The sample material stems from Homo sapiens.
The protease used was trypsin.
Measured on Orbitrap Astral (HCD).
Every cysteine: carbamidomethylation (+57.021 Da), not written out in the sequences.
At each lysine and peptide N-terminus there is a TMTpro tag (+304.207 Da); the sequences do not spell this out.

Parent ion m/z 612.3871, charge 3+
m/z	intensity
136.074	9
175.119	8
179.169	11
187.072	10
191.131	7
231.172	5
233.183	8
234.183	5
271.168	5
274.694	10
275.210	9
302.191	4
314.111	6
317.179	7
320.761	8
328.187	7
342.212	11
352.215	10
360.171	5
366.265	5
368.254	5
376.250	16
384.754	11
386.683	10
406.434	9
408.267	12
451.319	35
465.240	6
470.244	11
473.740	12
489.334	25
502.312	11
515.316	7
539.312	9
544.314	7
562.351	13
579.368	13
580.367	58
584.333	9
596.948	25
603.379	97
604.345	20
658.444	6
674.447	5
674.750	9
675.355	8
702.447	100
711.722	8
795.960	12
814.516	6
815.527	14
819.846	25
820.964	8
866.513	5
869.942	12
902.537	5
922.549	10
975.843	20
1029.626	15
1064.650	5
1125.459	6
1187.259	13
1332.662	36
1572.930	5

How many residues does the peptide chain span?
Number of residues: 11.

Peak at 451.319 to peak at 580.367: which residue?
Spacing 129.048 -> glutamate (E), residue mass 129.043.

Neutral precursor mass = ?
1834.139 Da, the result of (m/z minus 1.00728) times 3.

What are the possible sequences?
ALNVIVDLLEK (prob. 0.99)

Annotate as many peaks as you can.
328.187  internal IVD
376.250  b(1)+
451.319  y(1)+
489.334  b(2)+
562.351  y(2)-H2O+
580.367  y(2)+
603.379  b(3)+
674.447  a(4)+
702.447  b(4)+
815.527  b(5)+
1029.626  b(7)+

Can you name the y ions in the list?
y1 and y2.